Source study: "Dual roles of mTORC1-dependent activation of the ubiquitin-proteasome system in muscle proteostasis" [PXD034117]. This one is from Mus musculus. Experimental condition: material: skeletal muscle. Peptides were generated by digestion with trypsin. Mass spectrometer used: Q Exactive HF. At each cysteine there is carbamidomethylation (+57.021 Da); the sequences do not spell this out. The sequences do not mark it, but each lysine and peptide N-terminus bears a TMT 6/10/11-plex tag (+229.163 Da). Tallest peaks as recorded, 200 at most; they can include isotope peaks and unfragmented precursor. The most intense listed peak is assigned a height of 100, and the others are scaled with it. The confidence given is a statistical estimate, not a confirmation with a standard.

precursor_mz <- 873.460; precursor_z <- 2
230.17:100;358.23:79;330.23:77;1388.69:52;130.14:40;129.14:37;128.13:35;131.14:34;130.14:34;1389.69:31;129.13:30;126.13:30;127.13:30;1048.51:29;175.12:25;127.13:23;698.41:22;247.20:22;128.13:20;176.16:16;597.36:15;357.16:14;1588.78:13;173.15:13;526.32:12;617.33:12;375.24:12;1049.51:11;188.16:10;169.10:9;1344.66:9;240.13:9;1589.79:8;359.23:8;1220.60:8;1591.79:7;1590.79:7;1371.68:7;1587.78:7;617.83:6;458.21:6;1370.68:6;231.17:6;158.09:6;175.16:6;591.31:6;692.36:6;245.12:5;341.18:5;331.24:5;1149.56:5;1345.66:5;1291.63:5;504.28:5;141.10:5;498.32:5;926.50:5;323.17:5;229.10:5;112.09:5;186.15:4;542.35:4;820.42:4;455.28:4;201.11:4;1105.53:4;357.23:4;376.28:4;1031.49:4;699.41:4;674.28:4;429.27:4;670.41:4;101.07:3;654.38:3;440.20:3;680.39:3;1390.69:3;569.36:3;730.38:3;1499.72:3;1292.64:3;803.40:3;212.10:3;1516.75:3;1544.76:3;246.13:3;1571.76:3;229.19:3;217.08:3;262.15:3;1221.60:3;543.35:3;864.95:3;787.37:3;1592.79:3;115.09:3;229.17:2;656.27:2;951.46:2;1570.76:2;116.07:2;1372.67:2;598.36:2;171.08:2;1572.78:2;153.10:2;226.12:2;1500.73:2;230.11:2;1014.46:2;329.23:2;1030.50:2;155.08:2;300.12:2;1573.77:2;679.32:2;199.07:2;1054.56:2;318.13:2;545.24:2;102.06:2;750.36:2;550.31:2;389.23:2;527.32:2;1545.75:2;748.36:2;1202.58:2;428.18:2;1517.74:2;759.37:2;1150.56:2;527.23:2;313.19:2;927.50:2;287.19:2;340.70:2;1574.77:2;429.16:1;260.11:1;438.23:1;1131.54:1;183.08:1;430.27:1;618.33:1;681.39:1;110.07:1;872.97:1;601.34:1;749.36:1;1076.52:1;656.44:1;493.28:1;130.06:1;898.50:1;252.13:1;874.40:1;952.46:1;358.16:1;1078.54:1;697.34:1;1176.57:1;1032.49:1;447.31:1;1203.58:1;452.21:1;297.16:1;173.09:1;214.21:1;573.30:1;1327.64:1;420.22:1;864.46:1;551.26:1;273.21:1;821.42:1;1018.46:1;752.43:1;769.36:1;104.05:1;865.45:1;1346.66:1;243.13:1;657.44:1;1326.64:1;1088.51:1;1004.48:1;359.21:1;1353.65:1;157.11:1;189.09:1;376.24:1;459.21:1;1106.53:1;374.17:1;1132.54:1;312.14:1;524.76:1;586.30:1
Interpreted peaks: 175.12 y1+; 262.15 y2+; 375.24 y3+; 504.28 y4+; 591.31 y5+; 692.36 y6+; 820.42 y7+; 951.46 y8+; 1048.51 y9+; 524.76 y9++; 1149.56 y10+; 1220.60 y11+; 1291.63 y12+; 1388.69 y13+; 358.23 b1+; 455.28 b2+; 526.32 b3+; 597.36 b4+; 698.41 b5+; 926.50 b7+; 1054.56 b8+; 1371.68 b11+; 157.11 y1-H2O+; 158.09 y1-NH3+; 245.12 y2-NH3+; 357.23 y3-H2O+; 573.30 y5-H2O+; 803.40 y7-NH3+; 1030.50 y9-H2O+; 1031.49 y9-NH3+; 1131.54 y10-H2O+; 1202.58 y11-H2O+; 1370.68 y13-H2O+; 680.39 b5-H2O+; 330.23 a1+; 498.32 a3+; 569.36 a4+; 670.41 a5+; 898.50 a7+; 864.46 parent-H2O++; 864.95 parent-NH3++; 141.10 PA-CO internal; 155.08 AT-H2O internal; 169.10 PA internal; 171.08 TS-H2O internal; 173.09 AT internal; 189.09 TS internal; 199.07 SE-H2O internal; 201.11 PM-CO internal; 212.10 QT-H2O internal; 217.08 SE internal; 229.10 PM internal; 230.11 QT internal; 240.13 PAA internal; 243.13 EL internal; 260.11 MQ internal; 300.12 TSE-H2O internal; 318.13 TSE internal; 341.18 PAAT internal; 357.16 PMQ internal; 438.23 PAATP internal; 458.21 TPMQ internal; 545.24 PMQTS internal; 674.28 PMQTSE internal; 101.07 Q immonium; 102.06 E immonium; 104.05 M immonium; 112.09 R-NH3 immonium; 230.17 tag ion; 126.13 reporter; 127.13 reporter; 127.13 reporter; 128.13 reporter; 128.13 reporter; 129.13 reporter; 129.14 reporter; 130.14 reporter; 130.14 reporter; 131.14 reporter; 231.17 tag ion isotope; 331.24 a1+ isotope; 358.16 PMQ internal isotope; 359.23 b1+ isotope; 376.24 y3+ isotope; 459.21 TPMQ internal isotope; 527.32 b3+ isotope; 598.36 b4+ isotope; 699.41 b5+ isotope; 821.42 y7+ isotope; 865.45 parent-NH3++ isotope; 927.50 b7+ isotope; 952.46 y8+ isotope; 1032.49 y9-NH3+ isotope; 1049.51 y9+ isotope; 1132.54 y10-H2O+ isotope; 1150.56 y10+ isotope; 1203.58 y11-H2O+ isotope; 1221.60 y11+ isotope; 1292.64 y12+ isotope; 1372.67 b11+ isotope; 1389.69 y13+ isotope; 1390.69 y13+ 2nd isotope
Candidates:
1. QPAATPMQTSELSR (99%)
Modified residues: only the fixed ones
Elemental formula: C70[13C]4H125N20[15N]O25S
Monoisotopic mass: 1744.8981 Da
Share of listed intensity explained: 78%
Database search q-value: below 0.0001
From protein: PGC-1 and ERR-induced regulator in muscle protein 1 (Perm1, Q149B8)
Position in protein: 690-703
Protein's organism: Mus musculus
Measured neutral mass: 1744.905 Da
Stretches of unproven order: none